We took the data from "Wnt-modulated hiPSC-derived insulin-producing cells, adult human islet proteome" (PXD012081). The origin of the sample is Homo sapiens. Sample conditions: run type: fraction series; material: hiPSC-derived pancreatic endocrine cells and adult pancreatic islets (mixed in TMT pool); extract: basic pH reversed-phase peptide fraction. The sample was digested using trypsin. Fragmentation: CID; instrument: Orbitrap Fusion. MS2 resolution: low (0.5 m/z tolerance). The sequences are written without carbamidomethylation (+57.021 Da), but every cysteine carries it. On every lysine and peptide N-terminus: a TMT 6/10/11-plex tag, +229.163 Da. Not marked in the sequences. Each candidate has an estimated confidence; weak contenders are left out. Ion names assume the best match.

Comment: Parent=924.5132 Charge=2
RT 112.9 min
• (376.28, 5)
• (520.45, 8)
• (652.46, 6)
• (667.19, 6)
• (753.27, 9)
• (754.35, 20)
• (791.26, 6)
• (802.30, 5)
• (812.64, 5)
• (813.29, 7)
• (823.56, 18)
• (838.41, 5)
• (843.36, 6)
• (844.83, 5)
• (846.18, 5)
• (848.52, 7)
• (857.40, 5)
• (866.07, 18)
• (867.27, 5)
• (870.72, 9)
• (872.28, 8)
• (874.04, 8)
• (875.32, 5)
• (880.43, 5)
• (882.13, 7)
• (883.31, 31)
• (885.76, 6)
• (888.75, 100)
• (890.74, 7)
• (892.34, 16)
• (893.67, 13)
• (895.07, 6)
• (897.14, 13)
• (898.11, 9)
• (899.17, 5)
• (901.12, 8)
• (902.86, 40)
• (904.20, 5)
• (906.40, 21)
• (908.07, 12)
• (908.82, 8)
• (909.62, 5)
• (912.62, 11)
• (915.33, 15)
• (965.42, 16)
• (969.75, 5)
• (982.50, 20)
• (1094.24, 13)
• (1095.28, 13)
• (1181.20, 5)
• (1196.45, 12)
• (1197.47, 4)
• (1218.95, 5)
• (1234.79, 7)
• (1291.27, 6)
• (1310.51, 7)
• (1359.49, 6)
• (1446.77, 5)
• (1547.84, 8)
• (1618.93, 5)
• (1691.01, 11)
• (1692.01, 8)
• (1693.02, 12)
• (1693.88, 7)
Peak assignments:
y1 +K	376.28
y4 +FSG	667.19
y5 +S	754.35
y6 +E	883.31
y7 +V	982.50
y9 +TL	1196.45
y10 +Y	1359.49
y11 +S	1446.77
y12 +T	1547.84
b4	652.46
b5 +T	753.27
b7 +LV	965.42
b8 +E	1094.24
b6-H2O	848.52
b10-H2O	1310.51
a6	838.41
prec-H2O^2+	915.33
y9 isotope	1197.47
Likeliest peptide: ATSYTLVESFSGK
Posterior probability: 99%
PTMs: only the fixed ones; Elemental formula: C78[13C]8H136N16[15N]2O26; Monoisotopic mass: 1847.0082 Da; Explained intensity: 28%; Protein: Leukemia inhibitory factor receptor (LIFR, P42702); Protein's organism: Homo sapiens; Order taken from the database: F10-G12